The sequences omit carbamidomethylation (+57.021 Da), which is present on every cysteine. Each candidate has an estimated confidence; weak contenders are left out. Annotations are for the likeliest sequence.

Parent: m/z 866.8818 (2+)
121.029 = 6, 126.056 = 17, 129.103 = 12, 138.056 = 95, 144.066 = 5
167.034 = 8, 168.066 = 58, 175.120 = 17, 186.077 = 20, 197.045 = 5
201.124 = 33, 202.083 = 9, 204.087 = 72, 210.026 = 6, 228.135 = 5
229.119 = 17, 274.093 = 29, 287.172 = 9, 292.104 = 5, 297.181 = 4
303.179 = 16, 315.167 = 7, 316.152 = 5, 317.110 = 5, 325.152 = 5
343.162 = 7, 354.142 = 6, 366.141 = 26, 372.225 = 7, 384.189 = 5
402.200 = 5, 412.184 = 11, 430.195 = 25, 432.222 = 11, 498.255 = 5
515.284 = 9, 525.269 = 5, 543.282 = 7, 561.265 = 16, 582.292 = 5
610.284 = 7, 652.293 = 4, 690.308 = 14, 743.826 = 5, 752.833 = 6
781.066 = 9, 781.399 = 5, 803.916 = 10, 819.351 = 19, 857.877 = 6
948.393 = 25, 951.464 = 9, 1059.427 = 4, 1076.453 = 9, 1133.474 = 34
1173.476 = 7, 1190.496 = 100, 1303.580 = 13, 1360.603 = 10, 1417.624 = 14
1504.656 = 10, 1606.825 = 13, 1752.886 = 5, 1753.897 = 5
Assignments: 175.120 = y1, 303.179 = y2, 432.222 = y3, 561.265 = y4, 690.308 = y5, 819.351 = y6, 948.393 = y7, 1076.453 = y8, 1133.474 = y9, 1190.496 = y10, 1303.580 = y11, 652.293 = y11^2, 1360.603 = y12, 1417.624 = y13, 1504.656 = y14, 752.833 = y14^2, 229.119 = b2, 316.152 = b3, 430.195 = b5, 543.282 = b6, 1059.427 = y8-NH3, 1173.476 = y10-NH3, 743.826 = y14-H2O^2, 412.184 = b5-H2O, 525.269 = b6-H2O, 582.292 = b7-H2O, 201.124 = a2, 402.200 = a5, 515.284 = a6, 857.877 = prec-H2O^2, 202.083 = int SGG, 228.135 = int GGL, 315.167 = int LSGG
Assignment: DLSGGLGGQEEEEEQR 0.90
Mods: none | Formula: C68H109N21O32 | Calculated monoisotopic mass: 1731.7548 Da | Share of listed intensity explained: 50% | Cleavages seen: 14 of 15 | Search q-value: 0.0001 | Species: Homo sapiens | Measured neutral mass: 1731.749 Da | Residues the ladder does not order: D1-L2

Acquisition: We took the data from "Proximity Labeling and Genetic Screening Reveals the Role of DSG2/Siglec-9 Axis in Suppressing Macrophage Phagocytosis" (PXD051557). Derived from Homo sapiens. Proteolytic enzyme: trypsin. Precursors were fragmented using HCD; instrument: Q Exactive.